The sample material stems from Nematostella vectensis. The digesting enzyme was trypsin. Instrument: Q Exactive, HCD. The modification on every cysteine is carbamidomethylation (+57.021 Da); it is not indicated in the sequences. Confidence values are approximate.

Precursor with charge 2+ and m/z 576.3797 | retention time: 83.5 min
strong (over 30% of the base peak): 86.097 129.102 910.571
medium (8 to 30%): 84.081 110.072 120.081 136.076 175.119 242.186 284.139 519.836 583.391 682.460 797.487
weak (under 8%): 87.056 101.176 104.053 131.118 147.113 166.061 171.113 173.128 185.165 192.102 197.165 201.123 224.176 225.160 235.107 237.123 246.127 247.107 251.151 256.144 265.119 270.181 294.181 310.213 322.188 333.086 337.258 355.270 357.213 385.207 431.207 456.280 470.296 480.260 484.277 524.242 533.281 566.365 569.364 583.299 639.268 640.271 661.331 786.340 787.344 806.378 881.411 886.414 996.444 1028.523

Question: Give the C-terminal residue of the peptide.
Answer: R = arginine.

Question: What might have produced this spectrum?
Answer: LKLDVPIVVR
Chance of being right: 99%

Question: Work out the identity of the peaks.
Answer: 84.081 (imm. K-NH3), 86.097 (imm. L/I), 175.119 (y1), 224.176 (b2-H2O), 225.160 (b2-NH3), 242.186 (b2), 310.213 (internal VPI), 337.258 (b3-H2O), 355.270 (b3), 357.213 (internal KLD), 456.280 (internal KLDV), 470.296 (b4), 519.836 (y9(2+)), 566.365 (y5-NH3), 569.364 (b5), 583.391 (y5), 682.460 (y6), 797.487 (y7), 910.571 (y8)

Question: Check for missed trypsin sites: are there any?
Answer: Count: 1. Location: after K2.